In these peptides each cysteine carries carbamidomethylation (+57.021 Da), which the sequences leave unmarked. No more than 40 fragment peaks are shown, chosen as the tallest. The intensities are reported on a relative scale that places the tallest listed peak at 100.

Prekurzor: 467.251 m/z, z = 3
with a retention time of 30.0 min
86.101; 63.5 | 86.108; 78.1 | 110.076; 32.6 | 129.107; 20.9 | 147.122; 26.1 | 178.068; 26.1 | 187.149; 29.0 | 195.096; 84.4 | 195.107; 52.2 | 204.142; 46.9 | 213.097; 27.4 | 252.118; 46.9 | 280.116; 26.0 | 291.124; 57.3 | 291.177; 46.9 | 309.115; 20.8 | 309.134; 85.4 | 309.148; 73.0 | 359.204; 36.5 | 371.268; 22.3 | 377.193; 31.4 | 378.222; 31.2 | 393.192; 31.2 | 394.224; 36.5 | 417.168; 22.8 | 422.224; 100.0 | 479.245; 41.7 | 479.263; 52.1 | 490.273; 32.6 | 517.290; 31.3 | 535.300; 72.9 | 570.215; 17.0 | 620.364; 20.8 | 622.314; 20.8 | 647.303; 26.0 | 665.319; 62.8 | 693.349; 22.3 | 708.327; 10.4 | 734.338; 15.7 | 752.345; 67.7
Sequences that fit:
  GHNILISGETSSGK (90%)
Elemental formula: C58H98N18O22 | Monoisotopic mass: 1398.7103 Da | Intensity explained: 30%
Labelled peaks: 309.134 (b3) | 535.300 (b5) | 752.345 (y8) | 665.319 (y7) | 291.124 (b3-H2O) | 479.245 (y5) | 359.204 (b7-H2O^2) | 517.290 (b5-H2O) | 647.303 (y7-H2O) | 734.338 (y8-H2O)

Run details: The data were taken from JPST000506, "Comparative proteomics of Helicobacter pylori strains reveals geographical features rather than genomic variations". The sample: organism: Helicobacter pylori. Enzyme: trypsin.